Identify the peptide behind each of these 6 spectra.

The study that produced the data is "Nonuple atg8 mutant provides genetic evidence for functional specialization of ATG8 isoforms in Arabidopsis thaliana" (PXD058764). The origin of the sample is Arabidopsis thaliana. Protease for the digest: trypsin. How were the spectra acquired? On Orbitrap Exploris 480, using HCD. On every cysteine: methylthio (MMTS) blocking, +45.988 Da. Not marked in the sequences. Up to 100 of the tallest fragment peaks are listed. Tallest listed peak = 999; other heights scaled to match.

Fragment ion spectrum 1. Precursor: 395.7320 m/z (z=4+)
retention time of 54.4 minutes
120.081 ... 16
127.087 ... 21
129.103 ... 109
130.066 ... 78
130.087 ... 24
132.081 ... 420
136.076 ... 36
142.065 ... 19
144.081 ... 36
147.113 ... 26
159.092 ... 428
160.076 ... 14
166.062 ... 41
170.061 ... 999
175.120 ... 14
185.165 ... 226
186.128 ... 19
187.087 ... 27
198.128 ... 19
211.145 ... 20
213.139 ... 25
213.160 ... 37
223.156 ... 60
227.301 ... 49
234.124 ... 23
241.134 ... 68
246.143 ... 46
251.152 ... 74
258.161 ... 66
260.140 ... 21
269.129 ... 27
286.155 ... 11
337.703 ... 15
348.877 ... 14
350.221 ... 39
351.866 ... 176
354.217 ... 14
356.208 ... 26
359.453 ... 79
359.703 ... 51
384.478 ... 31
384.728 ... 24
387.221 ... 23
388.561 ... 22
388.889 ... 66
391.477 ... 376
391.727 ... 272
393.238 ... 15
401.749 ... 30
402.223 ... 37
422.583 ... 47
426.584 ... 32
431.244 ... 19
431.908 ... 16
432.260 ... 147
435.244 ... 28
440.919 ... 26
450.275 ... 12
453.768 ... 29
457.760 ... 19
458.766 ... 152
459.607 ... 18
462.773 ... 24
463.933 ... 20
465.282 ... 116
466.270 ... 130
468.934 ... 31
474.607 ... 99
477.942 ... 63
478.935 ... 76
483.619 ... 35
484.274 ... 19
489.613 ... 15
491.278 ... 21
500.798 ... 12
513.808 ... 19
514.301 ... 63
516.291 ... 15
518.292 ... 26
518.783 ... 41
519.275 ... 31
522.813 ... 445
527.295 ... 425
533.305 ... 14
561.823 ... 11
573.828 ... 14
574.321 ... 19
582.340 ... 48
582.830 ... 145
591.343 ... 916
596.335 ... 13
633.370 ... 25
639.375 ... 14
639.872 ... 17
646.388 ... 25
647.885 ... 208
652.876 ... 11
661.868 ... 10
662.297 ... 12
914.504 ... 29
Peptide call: WVIHIERITREK, 0.99
Cleavages seen: 10 of 11
Identified fragments: y1 = 147.11, y3 = 432.26, y4 = 533.31, y5 = 646.39, y6^2 = 401.75, y7^2 = 466.27, y8^2 = 522.81, y8^3 = 348.88, y9^2 = 591.34, y10^2 = 647.89, y11^3 = 465.28, b2 = 286.16, y1-H2O = 129.10, y1-NH3 = 130.09, y6-NH3^2 = 393.24, y7-NH3 = 914.50, y7-NH3^2 = 457.76, y8-H2O^2 = 513.81, y8-NH3^2 = 514.30, y9-H2O^2 = 582.34, y9-NH3^2 = 582.83, y10-NH3^2 = 639.38, b4-H2O = 518.29, b7-H2O^2 = 458.77, a2 = 258.16, parent-NH3^4 = 391.48, int. VI-CO = 185.17, int. VI = 213.16, int. IH-CO = 223.16, int. IH = 251.15, int. VIH = 350.22, imm(W) = 159.09, parent-NH3^4+i = 391.73, y10-NH3^2+i = 639.87

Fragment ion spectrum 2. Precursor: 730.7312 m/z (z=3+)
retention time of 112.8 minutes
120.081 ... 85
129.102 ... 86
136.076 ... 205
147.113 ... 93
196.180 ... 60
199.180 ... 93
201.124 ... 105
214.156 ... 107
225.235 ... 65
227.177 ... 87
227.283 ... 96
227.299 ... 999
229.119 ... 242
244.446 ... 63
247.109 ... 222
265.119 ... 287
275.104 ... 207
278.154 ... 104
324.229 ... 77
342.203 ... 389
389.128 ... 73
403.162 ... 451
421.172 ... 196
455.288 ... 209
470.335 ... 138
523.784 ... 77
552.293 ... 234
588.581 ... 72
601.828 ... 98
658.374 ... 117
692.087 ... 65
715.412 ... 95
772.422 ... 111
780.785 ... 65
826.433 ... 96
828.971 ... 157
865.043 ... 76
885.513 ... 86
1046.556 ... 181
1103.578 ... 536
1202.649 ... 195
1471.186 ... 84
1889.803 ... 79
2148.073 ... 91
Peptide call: EYQIIDLLVGPSLKDEVMK, 0.99
Cleavages seen: 9 of 18
Identified fragments: y1 = 147.11, y2 = 278.15, y9 = 1046.56, y9^2 = 523.78, y10 = 1103.58, y10^2 = 552.29, y11 = 1202.65, y11^2 = 601.83, y12^2 = 658.37, y14^2 = 772.42, y15^2 = 828.97, y16^2 = 885.51, b3 = 421.17, y1-H2O = 129.10, b2-H2O = 275.10, b3-H2O = 403.16, a2 = 265.12, int. II-CO = 199.18, int. SL = 201.12, int. II = 227.18, int. ID = 229.12, int. IID = 342.20, int. IIDL = 455.29, imm(Y) = 136.08

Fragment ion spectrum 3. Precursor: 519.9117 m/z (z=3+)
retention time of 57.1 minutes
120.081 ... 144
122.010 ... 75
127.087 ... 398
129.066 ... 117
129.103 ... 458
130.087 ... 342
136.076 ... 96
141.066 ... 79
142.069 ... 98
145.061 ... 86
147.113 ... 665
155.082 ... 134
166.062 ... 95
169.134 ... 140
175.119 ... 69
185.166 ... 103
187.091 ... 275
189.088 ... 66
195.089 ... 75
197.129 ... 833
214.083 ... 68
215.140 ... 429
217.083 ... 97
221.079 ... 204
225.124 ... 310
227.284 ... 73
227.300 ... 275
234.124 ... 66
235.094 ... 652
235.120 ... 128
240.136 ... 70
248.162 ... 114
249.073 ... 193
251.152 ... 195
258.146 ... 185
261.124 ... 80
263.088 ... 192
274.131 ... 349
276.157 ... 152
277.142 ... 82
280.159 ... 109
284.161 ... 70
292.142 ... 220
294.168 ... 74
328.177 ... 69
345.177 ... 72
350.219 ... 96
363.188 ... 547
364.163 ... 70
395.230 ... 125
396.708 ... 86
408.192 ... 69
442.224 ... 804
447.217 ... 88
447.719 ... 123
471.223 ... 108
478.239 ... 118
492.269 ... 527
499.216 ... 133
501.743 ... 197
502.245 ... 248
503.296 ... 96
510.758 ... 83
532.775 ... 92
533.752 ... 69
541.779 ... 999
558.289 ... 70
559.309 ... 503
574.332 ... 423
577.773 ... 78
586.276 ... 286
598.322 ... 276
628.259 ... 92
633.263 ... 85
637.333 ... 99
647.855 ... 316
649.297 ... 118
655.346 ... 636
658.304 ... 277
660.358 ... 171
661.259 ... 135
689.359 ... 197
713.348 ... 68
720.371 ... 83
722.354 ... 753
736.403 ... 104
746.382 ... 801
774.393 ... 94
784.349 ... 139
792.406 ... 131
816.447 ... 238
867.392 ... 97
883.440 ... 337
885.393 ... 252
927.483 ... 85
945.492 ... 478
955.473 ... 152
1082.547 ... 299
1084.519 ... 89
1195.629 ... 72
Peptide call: ELGSSEYHPYFTK, 0.99
Cleavages seen: 10 of 12
Identified fragments: y1 = 147.11, y2 = 248.16, y3 = 395.23, y4 = 558.29, y5 = 655.35, y5^2 = 328.18, y6 = 792.41, y6^2 = 396.71, y7 = 955.47, y7^2 = 478.24, y8 = 1084.52, y9^2 = 586.28, y11^2 = 658.30, y1-H2O = 129.10, y1-NH3 = 130.09, y5-H2O = 637.33, y6-H2O = 774.39, y8-H2O^2 = 533.75, y11-H2O^2 = 649.30, b2-H2O = 225.12, a2 = 215.14, int. LGS-H2O = 240.14, int. LGS = 258.15, int. LGSS = 345.18, int. PYF = 408.19, imm(F) = 120.08, imm(Y) = 136.08

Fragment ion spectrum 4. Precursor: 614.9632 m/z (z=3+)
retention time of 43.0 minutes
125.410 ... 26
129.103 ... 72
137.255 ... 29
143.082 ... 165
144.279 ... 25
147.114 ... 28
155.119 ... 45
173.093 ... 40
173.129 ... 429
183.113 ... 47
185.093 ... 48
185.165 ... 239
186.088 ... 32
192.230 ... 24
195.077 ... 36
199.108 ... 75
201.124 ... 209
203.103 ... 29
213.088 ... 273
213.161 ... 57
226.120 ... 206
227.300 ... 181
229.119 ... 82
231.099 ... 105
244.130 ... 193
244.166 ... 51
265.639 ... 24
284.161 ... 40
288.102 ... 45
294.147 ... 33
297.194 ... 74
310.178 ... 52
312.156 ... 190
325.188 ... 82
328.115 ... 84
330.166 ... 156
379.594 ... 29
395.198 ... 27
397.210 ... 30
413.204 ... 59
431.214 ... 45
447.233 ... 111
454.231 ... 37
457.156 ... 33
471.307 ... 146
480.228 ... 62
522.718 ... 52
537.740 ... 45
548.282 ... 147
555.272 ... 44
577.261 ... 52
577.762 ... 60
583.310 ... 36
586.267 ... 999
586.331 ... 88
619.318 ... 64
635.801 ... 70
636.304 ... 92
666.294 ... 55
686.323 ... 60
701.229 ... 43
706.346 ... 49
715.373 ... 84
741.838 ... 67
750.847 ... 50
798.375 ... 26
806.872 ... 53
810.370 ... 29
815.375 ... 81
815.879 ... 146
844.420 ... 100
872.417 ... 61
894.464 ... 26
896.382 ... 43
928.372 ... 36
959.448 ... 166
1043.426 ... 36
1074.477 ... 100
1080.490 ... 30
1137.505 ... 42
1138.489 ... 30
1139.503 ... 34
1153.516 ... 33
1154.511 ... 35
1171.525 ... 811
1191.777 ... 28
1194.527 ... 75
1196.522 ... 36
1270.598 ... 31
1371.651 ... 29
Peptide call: AATVETVPDDEEDARPK, 0.99
Cleavages seen: 14 of 16
Identified fragments: y1 = 147.11, y2 = 244.17, y4 = 471.31, y5 = 586.33, y6 = 715.37, y7 = 844.42, y8 = 959.45, y8^2 = 480.23, y9 = 1074.48, y9^2 = 537.74, y10 = 1171.53, y10^2 = 586.27, y11 = 1270.60, y11^2 = 635.80, y12 = 1371.65, y12^2 = 686.32, y13^2 = 750.85, b2 = 143.08, b3 = 244.13, y1-H2O = 129.10, y10-H2O = 1153.52, y10-NH3 = 1154.51, y10-H2O^2 = 577.26, y13-H2O^2 = 741.84, b3-H2O = 226.12, b4-H2O = 325.19, b5-H2O = 454.23, int. AT = 173.09, int. TV-CO = 173.13, int. TV-H2O = 183.11, int. PD-CO = 185.09, int. TV = 201.12, int. ET-CO = 203.10, int. PD = 213.09, int. VE = 229.12, int. ET = 231.10, int. VPD = 312.16, int. PDD = 328.12, int. TVE = 330.17, int. TVPD = 413.20, int. TVET = 431.21, int. PDDE = 457.16, int. PDDEED = 701.23, y10-H2O^2+i = 577.76, y11^2+i = 636.30

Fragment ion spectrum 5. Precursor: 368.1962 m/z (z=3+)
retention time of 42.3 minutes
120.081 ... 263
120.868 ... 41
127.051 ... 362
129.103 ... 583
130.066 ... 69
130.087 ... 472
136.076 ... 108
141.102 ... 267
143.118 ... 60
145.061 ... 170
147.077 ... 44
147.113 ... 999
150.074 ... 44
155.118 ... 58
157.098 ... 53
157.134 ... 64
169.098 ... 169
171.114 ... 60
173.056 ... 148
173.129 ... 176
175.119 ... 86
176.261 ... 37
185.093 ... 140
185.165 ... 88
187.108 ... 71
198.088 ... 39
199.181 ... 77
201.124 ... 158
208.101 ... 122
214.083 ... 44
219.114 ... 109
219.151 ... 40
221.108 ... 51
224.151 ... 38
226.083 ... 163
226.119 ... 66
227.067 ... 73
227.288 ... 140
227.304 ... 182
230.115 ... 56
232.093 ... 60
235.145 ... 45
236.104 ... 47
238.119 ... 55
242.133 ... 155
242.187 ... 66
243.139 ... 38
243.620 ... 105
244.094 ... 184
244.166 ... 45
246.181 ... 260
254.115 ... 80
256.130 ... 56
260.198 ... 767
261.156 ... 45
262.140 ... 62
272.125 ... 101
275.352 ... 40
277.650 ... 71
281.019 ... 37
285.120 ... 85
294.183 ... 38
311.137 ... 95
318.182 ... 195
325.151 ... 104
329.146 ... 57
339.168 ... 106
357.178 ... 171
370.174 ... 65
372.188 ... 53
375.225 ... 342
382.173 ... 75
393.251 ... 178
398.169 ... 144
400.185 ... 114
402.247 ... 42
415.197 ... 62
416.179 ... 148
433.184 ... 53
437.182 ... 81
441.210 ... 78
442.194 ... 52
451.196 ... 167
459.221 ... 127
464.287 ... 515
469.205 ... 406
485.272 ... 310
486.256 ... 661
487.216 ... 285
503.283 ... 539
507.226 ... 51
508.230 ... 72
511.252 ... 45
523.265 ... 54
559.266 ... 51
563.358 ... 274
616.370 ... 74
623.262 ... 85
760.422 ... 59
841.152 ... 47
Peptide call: APSSGSIQDLK, 0.99
Cleavages seen: 9 of 10
Identified fragments: y1 = 147.11, y2 = 260.20, y3 = 375.23, y4 = 503.28, y5 = 616.37, y7 = 760.42, b2 = 169.10, b3 = 256.13, b5 = 400.19, b6 = 487.22, y1-H2O = 129.10, y1-NH3 = 130.09, y2-H2O = 242.19, y4-H2O = 485.27, y4-NH3 = 486.26, y4-H2O^2 = 243.14, b3-H2O = 238.12, b4-H2O = 325.15, b5-H2O = 382.17, b6-H2O = 469.21, a2 = 141.10, a5 = 372.19, a6 = 459.22, int. SG-H2O = 127.05, int. SG = 145.06, int. PS-CO = 157.10, int. SI-CO = 173.13, int. PS = 185.09, int. SI = 201.12, int. SSG-H2O = 214.08, int. SSG = 232.09, int. QD = 244.09, int. PSS-H2O = 254.12, int. PSS = 272.13, int. PSSG = 329.15, int. IQD = 357.18, int. PSSGS = 416.18

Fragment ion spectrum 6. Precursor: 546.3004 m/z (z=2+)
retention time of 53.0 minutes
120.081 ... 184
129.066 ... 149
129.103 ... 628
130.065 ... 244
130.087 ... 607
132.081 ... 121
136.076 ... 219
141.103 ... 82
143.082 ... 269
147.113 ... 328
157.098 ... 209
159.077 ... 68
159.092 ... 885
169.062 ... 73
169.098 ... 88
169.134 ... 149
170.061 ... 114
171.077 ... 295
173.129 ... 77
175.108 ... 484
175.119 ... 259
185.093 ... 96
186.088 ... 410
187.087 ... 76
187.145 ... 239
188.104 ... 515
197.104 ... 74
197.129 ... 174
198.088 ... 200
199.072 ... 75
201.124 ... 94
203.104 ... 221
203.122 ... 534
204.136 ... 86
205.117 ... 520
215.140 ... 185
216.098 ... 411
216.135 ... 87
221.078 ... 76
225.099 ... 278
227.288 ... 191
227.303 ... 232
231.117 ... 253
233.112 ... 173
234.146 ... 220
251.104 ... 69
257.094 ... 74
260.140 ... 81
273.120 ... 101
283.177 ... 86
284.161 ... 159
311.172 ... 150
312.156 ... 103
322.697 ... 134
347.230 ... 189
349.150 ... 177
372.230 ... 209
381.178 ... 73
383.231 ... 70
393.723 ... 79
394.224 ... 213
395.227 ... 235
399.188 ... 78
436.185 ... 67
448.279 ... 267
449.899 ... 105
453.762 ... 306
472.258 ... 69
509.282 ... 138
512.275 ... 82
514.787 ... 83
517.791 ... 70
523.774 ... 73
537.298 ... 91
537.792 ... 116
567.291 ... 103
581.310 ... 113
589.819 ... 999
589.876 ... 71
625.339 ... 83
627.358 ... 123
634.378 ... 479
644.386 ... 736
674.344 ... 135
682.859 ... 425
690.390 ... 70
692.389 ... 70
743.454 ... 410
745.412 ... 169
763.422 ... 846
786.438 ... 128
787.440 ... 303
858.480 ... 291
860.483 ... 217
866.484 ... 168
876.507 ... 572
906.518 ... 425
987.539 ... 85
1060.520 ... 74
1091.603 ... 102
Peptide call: NTLESVTLSK, 0.99
Cleavages seen: 7 of 9
Identified fragments: y1 = 147.11, y2 = 234.15, y3 = 347.23, y4 = 448.28, y6 = 634.38, y7 = 763.42, y8 = 876.51, b2 = 216.10, y1-H2O = 129.10, y1-NH3 = 130.09, y2-H2O = 216.14, y7-H2O = 745.41, b2-H2O = 198.09, b2-NH3 = 199.07, b3-H2O = 311.17, b3-NH3 = 312.16, a2 = 188.10, parent-H2O^2 = 537.30, parent-NH3^2 = 537.79, parent = 1091.60